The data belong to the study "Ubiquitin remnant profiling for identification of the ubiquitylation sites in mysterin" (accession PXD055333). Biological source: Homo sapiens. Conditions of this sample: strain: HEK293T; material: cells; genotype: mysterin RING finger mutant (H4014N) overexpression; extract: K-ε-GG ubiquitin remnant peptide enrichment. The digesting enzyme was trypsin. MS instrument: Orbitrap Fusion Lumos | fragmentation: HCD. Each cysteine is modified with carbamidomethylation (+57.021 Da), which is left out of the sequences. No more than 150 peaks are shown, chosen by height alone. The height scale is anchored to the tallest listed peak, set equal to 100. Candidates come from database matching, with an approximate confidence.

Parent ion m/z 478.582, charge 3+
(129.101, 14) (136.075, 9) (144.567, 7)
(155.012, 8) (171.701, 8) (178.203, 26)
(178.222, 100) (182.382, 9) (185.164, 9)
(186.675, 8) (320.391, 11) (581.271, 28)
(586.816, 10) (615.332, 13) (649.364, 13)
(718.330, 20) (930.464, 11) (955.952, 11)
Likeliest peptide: FNK[GG]IVHSSMTR [fairly high]
Elemental formula: C61H100N20O18S
Calculated mass: 1432.7245 Da
Matched intensity: 22%
Cleavages seen: 4 of 10
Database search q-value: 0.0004
Organism: Homo sapiens
Order taken from the database: F1-N2, I4-V5, S7-R11
Assignments: 581.271 is y5, 586.816 is y9++, 718.330 is y6, 930.464 is y8